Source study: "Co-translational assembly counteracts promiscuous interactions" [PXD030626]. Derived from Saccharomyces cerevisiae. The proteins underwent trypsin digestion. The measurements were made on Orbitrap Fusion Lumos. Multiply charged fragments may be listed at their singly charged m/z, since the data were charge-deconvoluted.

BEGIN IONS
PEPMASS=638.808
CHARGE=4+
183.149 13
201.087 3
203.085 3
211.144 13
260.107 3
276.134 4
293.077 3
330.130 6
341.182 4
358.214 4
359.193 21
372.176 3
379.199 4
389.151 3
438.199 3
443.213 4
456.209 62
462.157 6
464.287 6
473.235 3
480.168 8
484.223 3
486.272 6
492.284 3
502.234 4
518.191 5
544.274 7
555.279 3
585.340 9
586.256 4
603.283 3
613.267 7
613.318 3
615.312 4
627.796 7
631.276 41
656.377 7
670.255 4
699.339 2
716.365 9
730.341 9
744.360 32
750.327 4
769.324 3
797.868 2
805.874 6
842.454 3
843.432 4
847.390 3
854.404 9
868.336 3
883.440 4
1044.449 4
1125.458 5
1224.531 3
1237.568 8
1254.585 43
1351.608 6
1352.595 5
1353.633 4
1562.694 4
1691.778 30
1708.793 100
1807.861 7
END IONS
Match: IGMAEEIVPLFQVAWNDAANPDK plus an aluminium ion in place of three protons (+23.958 Da), site not determined
Chance of being right: 0.90
Organism: Saccharomyces cerevisiae
Marked peaks: 183.149 = internal-PL-CO, 201.087 = internal-AE, 203.085 = internal-MA, 211.144 = internal-PL, 260.107 = internal-GMA, 276.134 = internal-FQ, 330.130 = internal-AEE, 341.182 = y3-H2O, 358.214 = internal-PLF, 359.193 = y3, 372.176 = internal-EEI, 389.151 = internal-GMAE, 443.213 = internal-AEEI, 456.209 = y4-NH3, 473.235 = y4, 484.223 = b5-H2O, 486.272 = internal-PLFQ, 502.234 = b5, 544.274 = y5, 585.340 = internal-PLFQV, 603.283 = a6, 613.267 = b6-H2O, 615.312 = y6, 631.276 = b6, 656.377 = internal-PLFQVA, 716.365 = a7, 744.360 = b7, 750.327 = y13(2+), 797.868 = y14-H2O(2+), 843.432 = b8, 868.336 = y8, 1125.458 = y10, 1224.531 = y11, 1352.595 = y12, 1691.778 = y15-H2O